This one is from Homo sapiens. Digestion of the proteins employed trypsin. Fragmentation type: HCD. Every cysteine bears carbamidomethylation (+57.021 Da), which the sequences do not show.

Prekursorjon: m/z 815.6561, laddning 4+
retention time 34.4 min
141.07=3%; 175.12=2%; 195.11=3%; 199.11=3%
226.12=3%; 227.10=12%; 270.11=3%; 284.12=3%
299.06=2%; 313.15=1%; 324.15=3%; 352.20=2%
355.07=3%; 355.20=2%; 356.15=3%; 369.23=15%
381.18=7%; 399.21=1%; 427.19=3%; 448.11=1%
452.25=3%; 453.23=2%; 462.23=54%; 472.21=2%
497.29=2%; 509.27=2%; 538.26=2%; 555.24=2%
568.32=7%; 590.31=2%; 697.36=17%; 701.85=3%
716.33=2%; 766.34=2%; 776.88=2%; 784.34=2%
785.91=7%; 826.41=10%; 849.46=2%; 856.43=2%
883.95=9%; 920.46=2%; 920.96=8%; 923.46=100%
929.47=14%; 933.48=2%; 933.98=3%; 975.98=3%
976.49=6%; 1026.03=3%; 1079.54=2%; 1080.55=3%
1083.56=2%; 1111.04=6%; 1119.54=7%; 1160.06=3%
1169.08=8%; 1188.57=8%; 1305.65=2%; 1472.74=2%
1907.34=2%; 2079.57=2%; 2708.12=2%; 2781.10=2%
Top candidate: GTEPSPGGTPQPSRPVSPAGPPEGVPEEAQPPR - fairly confident, 90%
Modifications: none | Calculated mass: 3258.5905 Da | Share of listed intensity explained: 81% | Species: Homo sapiens | Neutral mass: 3258.595 Da | Residues whose order the peaks leave open: G1-S5, P6-G20, P22-E23
Peak labels: 923.46 y8 | 462.23 y8 2+ | 697.36 y6 | 369.23 y3 | 929.47 b20 2+ | 227.10 internal EP | 826.41 y7 | 920.96 b20-NH3 2+ | 1169.08 b25 2+ | 568.32 y5 | 381.18 internal GPPE | 1119.54 b24 2+ | 1111.04 b24-NH3 2+ | 199.11 internal TP | 284.12 internal PEG | 141.07 b2-H2O | 356.15 internal PEE | 452.25 internal PVSPA | 701.85 y13 2+ | 195.11 internal PP | 427.19 internal PEEA | 324.15 internal PPE | 226.12 internal PQ | 1080.55 y10 iso1 | 270.11 b3-H2O | 1305.65 y12 | 920.46 b20-H2O 2+ | 555.24 internal PEEAQ | 472.21 b5 | 497.29 y4 | 1079.54 y10 | 856.43 b18-H2O 2+ | 766.34 b9-H2O | 175.12 y1 | 538.26 internal PGGTPQ | 509.27 internal PVSPAG | 352.20 y3-NH3 | 453.23 y8-H2O 2+ | 355.20 internal VSPA